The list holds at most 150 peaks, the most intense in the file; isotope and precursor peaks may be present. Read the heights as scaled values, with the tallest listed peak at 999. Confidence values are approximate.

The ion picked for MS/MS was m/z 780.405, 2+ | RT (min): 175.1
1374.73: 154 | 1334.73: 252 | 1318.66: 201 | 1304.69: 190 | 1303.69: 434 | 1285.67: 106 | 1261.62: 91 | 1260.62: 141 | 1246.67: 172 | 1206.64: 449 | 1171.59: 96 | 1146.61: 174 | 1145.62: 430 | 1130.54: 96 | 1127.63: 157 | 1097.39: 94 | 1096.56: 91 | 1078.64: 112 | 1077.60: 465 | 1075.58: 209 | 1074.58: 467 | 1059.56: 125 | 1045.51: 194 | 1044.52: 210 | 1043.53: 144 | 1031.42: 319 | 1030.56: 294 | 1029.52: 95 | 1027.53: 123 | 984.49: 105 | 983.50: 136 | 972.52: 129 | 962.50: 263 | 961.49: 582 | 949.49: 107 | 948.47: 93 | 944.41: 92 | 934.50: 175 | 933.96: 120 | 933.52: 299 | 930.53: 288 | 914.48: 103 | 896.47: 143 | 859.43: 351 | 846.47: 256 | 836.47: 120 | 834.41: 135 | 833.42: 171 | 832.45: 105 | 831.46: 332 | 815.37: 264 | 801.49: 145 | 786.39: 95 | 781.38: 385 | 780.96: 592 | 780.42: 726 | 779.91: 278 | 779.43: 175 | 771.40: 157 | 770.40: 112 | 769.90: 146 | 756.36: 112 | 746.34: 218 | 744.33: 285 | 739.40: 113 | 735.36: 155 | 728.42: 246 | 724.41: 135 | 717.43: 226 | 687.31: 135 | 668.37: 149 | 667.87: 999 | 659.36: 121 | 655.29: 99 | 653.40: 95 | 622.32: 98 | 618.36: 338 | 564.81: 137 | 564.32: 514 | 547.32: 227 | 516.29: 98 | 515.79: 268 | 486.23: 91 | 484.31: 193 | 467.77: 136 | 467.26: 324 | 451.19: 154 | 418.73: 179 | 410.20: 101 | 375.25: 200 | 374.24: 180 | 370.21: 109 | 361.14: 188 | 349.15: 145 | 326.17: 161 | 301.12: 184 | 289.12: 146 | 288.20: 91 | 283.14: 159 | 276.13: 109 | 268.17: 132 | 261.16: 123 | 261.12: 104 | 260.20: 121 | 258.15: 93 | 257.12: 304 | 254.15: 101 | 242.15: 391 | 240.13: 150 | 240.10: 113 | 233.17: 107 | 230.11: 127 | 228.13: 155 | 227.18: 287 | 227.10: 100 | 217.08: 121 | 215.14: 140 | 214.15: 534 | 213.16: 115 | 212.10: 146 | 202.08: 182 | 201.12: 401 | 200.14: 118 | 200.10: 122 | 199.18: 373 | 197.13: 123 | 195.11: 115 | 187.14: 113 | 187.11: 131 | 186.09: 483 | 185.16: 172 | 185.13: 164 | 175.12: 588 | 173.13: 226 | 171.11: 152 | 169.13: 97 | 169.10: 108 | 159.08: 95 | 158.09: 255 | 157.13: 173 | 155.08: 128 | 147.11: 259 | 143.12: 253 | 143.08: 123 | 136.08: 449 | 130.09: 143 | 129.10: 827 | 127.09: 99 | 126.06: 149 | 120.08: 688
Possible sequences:
1. NAAGTALDEVAGTLTR - 99%
Molecular formula: C64H110N20O25; Monoisotopic mass: 1558.7951 Da; Share of listed intensity explained: 21%; Cleavages seen: 11 of 15; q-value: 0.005; Measured neutral mass: 1558.795 Da; Specificity: one end was not made by the enzyme; Order not fixed by the main ion series: N1-A2, G12-T15
Peak identities: y1 175.12; y9 961.49; b2 186.09; y10 1074.58; y13 1303.69; y11 1145.62; y6 618.36; b3 257.12; y9 M+1 962.50; y8 846.47; a2 158.09; y5 547.32; y7 717.43; y10 M+1 1075.58; y13 M+1 1304.69; y12 1246.67; parent-H2O++ 771.40; int(VAG) 228.13; y14 1374.73; int(AGT-H2O) 212.10; int(AGT) 230.11; int(AAG) 200.10; b3-NH3 240.10; y13-H2O 1285.67; b6 486.23

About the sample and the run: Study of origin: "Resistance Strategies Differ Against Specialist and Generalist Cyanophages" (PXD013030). Recorded for this sample: organism: Synechococcus; treatment: cyanophage infection. Peptides were generated by digestion with trypsin. Acquired on Q Exactive with HCD.